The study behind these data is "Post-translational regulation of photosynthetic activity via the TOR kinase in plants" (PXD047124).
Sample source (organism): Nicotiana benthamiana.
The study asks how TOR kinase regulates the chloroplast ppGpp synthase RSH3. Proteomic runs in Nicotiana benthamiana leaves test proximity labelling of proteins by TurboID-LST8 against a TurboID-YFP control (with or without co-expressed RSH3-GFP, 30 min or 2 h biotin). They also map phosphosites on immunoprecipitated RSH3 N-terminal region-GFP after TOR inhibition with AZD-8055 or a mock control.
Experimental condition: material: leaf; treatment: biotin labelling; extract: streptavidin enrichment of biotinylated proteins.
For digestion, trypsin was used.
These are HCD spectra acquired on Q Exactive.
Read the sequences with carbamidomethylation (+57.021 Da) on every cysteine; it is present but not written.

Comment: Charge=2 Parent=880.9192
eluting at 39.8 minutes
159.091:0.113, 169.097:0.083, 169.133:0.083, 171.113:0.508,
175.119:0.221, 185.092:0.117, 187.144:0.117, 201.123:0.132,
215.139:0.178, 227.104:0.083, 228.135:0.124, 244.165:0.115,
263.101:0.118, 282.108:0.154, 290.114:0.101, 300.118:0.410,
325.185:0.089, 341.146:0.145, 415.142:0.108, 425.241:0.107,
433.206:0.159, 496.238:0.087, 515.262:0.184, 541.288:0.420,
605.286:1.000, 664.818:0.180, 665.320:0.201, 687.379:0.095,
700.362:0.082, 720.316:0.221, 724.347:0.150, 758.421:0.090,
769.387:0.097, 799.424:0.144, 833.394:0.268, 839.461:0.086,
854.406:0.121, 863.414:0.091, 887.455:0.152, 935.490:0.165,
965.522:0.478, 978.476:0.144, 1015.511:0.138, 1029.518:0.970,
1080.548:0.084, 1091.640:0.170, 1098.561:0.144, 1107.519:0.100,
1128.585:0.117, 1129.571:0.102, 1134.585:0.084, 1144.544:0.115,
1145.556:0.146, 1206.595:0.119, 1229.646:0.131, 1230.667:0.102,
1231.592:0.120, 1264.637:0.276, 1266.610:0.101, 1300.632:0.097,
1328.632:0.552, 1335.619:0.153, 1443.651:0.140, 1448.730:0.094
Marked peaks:
- 175.119: y1
- 605.286: y4
- 720.316: y5
- 833.394: y6
- 1029.518: y8
- 515.262: y8++
- 1144.544: y9
- 1231.592: y10
- 1328.632: y11
- 664.818: y11++
- 1443.651: y12
- 171.113: b2
- 433.206: b4
- 541.288: y4-CH4SO
- 965.522: y8-CH4SO
- 1080.548: y9-CH4SO
- 1264.637: y11-CH4SO
- 185.092: PS internal
- 263.101: FD internal
- 282.108: DPS-H2O internal
- 300.118: DPS internal
- 425.241: DPVL internal
- 496.238: PSDPV internal
- 159.091: imm. W
- 665.320: y11++ isotope
- 1145.556: y9 isotope
Proposed sequence: AVFDPSDPVLDPM[Oxidation]WR
Match probability: 70%
Alternatives: AVFDPSDPVLDPMW[Oxidation]R - 25%
Too few site-determining ions to place the modification firmly.
Protein: Photosystem II CP47 reaction center protein (psbB, Q3C1K3)
Precursor neutral mass: 1759.824 Da